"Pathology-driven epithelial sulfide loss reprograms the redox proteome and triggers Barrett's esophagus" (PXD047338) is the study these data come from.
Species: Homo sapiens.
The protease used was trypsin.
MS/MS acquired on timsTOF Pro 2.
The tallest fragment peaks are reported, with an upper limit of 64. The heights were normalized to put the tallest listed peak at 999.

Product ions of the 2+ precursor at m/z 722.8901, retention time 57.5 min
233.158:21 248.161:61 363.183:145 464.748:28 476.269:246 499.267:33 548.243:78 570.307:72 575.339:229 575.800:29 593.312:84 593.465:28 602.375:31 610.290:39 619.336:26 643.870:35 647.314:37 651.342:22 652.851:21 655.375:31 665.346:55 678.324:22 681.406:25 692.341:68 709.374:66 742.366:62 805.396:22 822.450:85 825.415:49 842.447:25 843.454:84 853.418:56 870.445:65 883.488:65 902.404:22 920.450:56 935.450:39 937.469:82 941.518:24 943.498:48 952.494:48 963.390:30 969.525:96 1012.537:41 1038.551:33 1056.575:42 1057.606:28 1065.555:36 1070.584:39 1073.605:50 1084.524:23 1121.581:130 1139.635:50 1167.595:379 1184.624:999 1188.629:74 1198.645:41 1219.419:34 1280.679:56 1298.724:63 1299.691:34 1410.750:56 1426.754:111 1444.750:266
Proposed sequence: FLE(-h2o)QQNKVLDTK, probability 0.85
Elemental formula: C65H105N17O20
Theoretical neutral mass: 1443.7722 Da
Mass error: -4.5 ppm
Share of listed intensity explained: 52%
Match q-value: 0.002
Neutral mass: 1443.766 Da
Order not shown by the fragments: F1-L2, Q4-N6, T11-K12
Fragment assignments: 248.16 [y2]; 363.18 [y3]; 476.27 [y4]; 575.34 [y5]; 610.29 [b5-H2O]; 742.37 [b6]; 842.45 [a7]; 853.42 [b7-NH3]; 870.45 [b7]; 941.52 [a8]; 952.49 [b8-NH3]; 969.53 [b8]; 1056.58 [y9-NH3]; 1065.56 [b9-NH3]; 1073.61 [y9]; 1167.60 [y10-NH3]; 1184.62 [y10]; 1280.68 [b11-H2O]